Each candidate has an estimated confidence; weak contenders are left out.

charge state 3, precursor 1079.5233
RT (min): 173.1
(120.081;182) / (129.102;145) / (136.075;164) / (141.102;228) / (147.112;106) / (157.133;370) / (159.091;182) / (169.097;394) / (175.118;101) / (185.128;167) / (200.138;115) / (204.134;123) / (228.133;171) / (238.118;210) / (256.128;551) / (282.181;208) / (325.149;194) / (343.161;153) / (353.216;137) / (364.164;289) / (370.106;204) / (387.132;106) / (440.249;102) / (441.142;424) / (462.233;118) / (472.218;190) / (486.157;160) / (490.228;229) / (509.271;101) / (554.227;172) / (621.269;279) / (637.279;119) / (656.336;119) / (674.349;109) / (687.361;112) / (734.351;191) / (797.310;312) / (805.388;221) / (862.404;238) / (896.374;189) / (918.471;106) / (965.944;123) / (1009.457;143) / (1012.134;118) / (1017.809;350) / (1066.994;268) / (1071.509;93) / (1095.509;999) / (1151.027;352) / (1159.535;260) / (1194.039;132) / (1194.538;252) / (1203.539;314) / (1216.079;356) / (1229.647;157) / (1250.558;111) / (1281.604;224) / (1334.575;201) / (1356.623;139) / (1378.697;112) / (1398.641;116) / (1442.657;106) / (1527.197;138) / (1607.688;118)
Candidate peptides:
* ALPASSFMLQGPVVTESSVMGHLVC[Carbamidomethyl]C[Carbamidomethyl]LC[Carbamidomethyl]GK as its M+1 isotope (prob. 90%)
Modified residues: carbamidomethylation on C25, carbamidomethylation on C26 and carbamidomethylation on C28
Formula: C138H227N37O42S5
Protein match: Transcription factor 20 (TCF20, Q9UGU0)
Residues: 1681-1710
Taxon: Homo sapiens
Precursor neutral mass: 3235.548 Da (M+1 peak)
Identified fragments: 147.11: y1 +K | 204.13: y2 +G | 364.16: y3 +C[Carbamidomethyl] | 637.28: y5 +C[Carbamidomethyl]L | 797.31: y6 +C[Carbamidomethyl] | 896.37: y7 +V | 1009.46: y8 +L | 1203.54: y10 +GH | 1334.58: y11 +M | 1066.99: y19^2 | 1095.51: y20^2 +G | 1159.54: y21^2 +Q | 1216.08: y22^2 +L | 1281.60: y23^2 +M | 1398.64: y25^2 +SF | 1017.81: y28^3 +PAS | 185.13: b2 +AL | 282.18: b3 +P | 353.22: b4 +A | 440.25: b5 +S | 674.35: b7 +SF | 805.39: b8 +M | 918.47: b9 +L | 129.10: y1-H2O | 1151.03: y21-NH3^2 | 509.27: b6-H2O | 656.34: b7-H2O | 157.13: a2 | 141.10: PA-CO internal | 169.10: PA internal | 238.12: PAS-H2O internal | 256.13: PAS internal | 343.16: PASS internal | 490.23: PASSF internal | 621.27: PASSFM internal | 120.08: imm F

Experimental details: The sample was sourced from Homo sapiens. Experimental condition: method: strong cation exchange fractionation; extract: strong cation exchange peptide fraction; fraction: SCX fraction X. The protease here was trypsin. Ions fragmented via HCD.